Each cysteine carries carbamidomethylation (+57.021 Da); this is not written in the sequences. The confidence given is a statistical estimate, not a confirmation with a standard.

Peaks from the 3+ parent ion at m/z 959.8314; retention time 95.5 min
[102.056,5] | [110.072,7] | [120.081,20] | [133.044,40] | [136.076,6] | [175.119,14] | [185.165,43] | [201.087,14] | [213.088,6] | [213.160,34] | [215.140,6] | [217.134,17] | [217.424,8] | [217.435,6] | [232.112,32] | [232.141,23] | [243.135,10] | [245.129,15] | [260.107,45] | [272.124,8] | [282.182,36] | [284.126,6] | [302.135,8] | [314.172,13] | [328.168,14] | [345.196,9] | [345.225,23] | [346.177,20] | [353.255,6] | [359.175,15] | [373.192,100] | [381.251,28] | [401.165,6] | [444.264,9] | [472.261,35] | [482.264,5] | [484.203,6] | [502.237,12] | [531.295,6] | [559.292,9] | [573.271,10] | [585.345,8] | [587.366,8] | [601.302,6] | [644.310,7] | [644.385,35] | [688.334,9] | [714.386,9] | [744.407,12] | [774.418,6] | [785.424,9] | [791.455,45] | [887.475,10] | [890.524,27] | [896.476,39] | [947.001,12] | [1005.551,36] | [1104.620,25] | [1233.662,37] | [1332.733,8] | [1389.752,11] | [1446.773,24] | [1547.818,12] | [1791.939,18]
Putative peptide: IVCVIEAAETPFTGGVEVDVFGK[GG]LGR (99%)
Mods: a diglycine remnant of ubiquitin on K23; Chemical formula: C128H205N33O40S; Mass error: -0.6 ppm; Backbone bonds with an ion: 22 of 25; Organism: Homo sapiens; Observed mass: 2876.472 Da
Fragment annotation: [(102.056, "E immonium"), (120.081, "F immonium"), (133.044, "C(cam) immonium"), (175.119, "y1"), (185.165, "a2"), (201.087, "internal EA"), (213.160, "b2"), (215.140, "internal IE-CO"), (217.134, "internal PF-CO"), (232.112, "internal VC-CO"), (232.141, "y2"), (243.135, "internal IE"), (245.129, "internal PF"), (260.107, "internal VC"), (272.124, "internal EAA"), (284.126, "internal AET-H2O"), (302.135, "internal AET"), (314.172, "internal IEA"), (328.168, "internal TPF-H2O"), (345.196, "a3"), (345.225, "y3"), (346.177, "internal TPF"), (359.175, "internal VCV"), (373.192, "b3"), (401.165, "internal EAAE"), (444.264, "a4"), (472.261, "b4"), (502.237, "internal CVIE"), (559.292, "internal PFTGGV"), (585.345, "b5"), (587.366, "y4"), (644.385, "y5"), (714.386, "b6"), (774.418, "y14++"), (785.424, "b7"), (791.455, "y6"), (887.475, "y16-H2O++"), (890.524, "y7"), (896.476, "y16++"), (947.001, "y17++"), (1005.551, "y8"), (1104.620, "y9"), (1233.662, "y10"), (1332.733, "y11"), (1389.752, "y12"), (1446.773, "y13"), (1547.818, "y14"), (1791.939, "y16")]

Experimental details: Sample source (organism): Homo sapiens. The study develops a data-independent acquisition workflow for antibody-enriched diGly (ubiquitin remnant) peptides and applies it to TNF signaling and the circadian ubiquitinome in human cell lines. Sample conditions: strain: U2OS; material: cells; treatment: MG132 (proteasome inhibitor); dose: 10 µM; time: 4 h; medium: DMEM with 10% fetal bovine serum; extract: diGly (K-ε-GG) antibody enrichment; fraction: pool P1. The proteins were cleaved with trypsin. Setup: Q Exactive, HCD.